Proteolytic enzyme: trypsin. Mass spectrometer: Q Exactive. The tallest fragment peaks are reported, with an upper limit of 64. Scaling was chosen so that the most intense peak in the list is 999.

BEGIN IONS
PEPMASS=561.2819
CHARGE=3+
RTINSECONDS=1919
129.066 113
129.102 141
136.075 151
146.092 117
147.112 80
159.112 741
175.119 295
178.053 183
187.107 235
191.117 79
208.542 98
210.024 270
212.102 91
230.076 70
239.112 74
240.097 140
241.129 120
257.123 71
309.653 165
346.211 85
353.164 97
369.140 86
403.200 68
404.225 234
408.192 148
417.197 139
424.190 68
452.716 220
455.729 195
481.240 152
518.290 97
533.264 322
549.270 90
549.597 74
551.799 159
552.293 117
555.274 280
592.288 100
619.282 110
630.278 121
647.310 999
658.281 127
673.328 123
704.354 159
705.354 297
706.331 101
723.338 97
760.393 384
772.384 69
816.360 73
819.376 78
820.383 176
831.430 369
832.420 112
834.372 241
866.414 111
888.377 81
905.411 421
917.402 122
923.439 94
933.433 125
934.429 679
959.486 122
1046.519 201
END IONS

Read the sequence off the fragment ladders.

The precursor ion at m/z 561.2819 carries charge 3+, so its neutral mass is 1680.824 Da.

In the y series, reading runs from the C-terminus and begins at water plus a proton (19.018):
y1 175.119: +156.101 = R
y3 404.225: +229.106 = tentatively Q + T, order unknown
y4 533.264: +129.039 = E
y5 647.310: +114.046 = N
y6 760.393: +113.083 = L/I
y7 831.430: +71.037 = A
y8 959.486: +128.056 = Q
y9 1046.519: +87.033 = S
Mass difference, last y ion to MH+: 635.31 = unidentified residues

b series | from N-terminus | start H+ (1.007):
b2 257.123: +256.116 = possibly Q + Q
b? 723.338: +466.215 = unidentified residues

From b 257.123, y 1046.519 and the neutral mass: 379.20 = unidentified residues

Together the steps give [gap 256.116][gap 379.20]SQALNE[gap 229.106]R, with each open stretch written as its mass. Any L could be I.

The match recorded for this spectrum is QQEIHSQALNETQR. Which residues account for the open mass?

QQ weighs 256.117, for the gap of 256.116.
EIH weighs 379.186, for the gap of 379.20.
TQ weighs 229.106, for the gap of 229.106.
The whole peptide comes to 1680.818 Da, against 1680.824 measured.

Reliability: firm, 99%
What each peak is:
175.119: y1
239.112: b2-H2O
240.097: b2-NH3
257.123: b2
309.653: b5-H2O²⁺
353.164: b6-H2O²⁺
369.140: b3-NH3
404.225: y3
417.197: b7-H2O²⁺
424.190: int(HSQA)
452.716: b8-H2O²⁺
481.240: b4-H2O
533.264: y4
555.274: prec-H2O³⁺
592.288: y10²⁺
619.282: b5-NH3
630.278: y5-NH3
647.310: y5
704.354: y12-H2O²⁺
723.338: b6
760.393: y6
831.430: y7
834.372: b7-NH3
905.411: b8-NH3
959.486: y8
1046.519: y9